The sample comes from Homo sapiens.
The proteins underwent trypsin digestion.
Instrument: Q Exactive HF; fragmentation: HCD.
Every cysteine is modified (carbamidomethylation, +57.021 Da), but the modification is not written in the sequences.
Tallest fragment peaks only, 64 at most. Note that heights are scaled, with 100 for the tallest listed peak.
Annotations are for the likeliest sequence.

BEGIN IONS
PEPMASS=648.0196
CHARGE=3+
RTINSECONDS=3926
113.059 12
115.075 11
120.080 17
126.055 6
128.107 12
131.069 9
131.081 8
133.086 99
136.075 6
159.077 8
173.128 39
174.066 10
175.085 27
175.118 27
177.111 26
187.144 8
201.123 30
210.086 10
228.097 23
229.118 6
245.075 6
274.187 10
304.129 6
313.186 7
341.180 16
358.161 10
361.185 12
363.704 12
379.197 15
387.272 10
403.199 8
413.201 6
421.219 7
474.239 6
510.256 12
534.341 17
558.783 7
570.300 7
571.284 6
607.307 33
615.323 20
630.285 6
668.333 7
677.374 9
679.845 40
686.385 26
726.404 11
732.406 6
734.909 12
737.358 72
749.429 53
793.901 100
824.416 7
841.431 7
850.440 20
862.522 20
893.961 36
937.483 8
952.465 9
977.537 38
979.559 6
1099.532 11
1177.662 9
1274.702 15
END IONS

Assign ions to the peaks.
{"immonium F": 120.080, "a2": 173.128, "y1": 175.118, "b2": 201.123, "y2": 274.187, "internal-PPPS": 379.197, "y3": 387.272, "b3": 403.199, "internal-PSID": 413.201, "b4": 474.239, "internal-PPSID": 510.256, "y4": 534.341, "b5": 571.284, "internal-PPPSID": 607.307, "b6": 668.333, "y12-H2O²⁺": 677.374, "y12²⁺": 686.385, "y13-NH3²⁺": 726.404, "y6-NH3": 732.406, "y13²⁺": 734.909, "y6": 749.429, "y7": 862.522, "y8": 977.537, "y10": 1177.662, "y11": 1274.702}

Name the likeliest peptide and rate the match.
1. VTW[Oxidation]APPPSIDLTNFLVR, 0.90